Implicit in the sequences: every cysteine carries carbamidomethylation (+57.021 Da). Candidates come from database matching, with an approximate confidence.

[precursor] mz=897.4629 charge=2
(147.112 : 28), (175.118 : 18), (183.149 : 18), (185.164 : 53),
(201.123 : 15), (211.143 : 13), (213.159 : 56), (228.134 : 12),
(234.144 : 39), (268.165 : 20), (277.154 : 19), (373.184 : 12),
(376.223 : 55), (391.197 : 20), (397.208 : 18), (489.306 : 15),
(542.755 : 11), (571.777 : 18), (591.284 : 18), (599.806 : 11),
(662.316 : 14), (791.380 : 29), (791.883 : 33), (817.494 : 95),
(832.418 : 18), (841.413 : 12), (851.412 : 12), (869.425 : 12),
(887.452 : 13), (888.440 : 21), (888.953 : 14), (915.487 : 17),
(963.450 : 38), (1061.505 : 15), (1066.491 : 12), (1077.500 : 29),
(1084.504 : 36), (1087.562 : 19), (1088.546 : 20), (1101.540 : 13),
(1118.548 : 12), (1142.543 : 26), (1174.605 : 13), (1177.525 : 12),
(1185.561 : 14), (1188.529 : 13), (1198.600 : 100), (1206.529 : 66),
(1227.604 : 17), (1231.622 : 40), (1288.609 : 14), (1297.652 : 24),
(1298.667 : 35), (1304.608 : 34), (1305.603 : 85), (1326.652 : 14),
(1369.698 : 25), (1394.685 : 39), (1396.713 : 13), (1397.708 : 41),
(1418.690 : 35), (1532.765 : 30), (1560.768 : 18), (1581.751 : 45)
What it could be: unassigned

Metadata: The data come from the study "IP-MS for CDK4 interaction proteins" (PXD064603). Sample source (organism): Homo sapiens. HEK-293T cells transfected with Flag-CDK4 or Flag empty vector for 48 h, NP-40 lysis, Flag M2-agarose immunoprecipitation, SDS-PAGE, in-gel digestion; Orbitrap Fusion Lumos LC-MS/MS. Sample details: strain: HEK-293T; material: cells; genotype: Flag empty vector; treatment: anti-Flag immunoprecipitation; time: 48 h after transfection; extract: Flag M2-agarose pull-down, SDS-PAGE. Digestion was done with trypsin. Fragment spectra were generated by HCD and measured on Orbitrap Fusion Lumos.